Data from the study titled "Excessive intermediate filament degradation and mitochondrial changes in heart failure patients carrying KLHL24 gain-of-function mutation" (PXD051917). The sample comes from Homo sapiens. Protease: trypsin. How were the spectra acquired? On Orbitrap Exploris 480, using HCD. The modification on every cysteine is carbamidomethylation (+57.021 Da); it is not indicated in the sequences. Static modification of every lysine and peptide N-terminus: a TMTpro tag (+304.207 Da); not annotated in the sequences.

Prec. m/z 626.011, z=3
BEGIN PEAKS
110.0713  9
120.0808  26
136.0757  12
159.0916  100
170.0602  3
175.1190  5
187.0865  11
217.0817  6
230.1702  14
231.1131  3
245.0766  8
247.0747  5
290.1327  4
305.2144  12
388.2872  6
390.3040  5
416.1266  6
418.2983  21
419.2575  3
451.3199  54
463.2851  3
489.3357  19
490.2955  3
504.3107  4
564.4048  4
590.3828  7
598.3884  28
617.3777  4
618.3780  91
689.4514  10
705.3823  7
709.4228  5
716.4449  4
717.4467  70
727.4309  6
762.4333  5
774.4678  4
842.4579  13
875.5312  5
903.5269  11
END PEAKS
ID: LAEVWMDEFK
Estimated confidence: 0.99
Lower-ranked matches: none
Chemical formula: C75[13C]14H136N14[15N]4O23S; Explained intensity: 81%; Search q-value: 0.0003
Annotation: 451.3199 y1+ +K; 598.3884 y2+ +F; 727.4309 y3+ +E; 842.4579 y4+ +D; 418.2983 b1+ +L; 489.3357 b2+ +A; 618.3780 b3+ +E; 717.4467 b4+ +V; 903.5269 b5+ +W; 709.4228 y3-H2O+; 390.3040 a1+; 590.3828 a3+; 689.4514 a4+; 875.5312 a5+; 217.0817 int. DE-CO; 245.0766 int. DE; 247.0747 int. MD; 120.0808 Imm-F; 159.0916 Imm-W; 305.2144 tag ion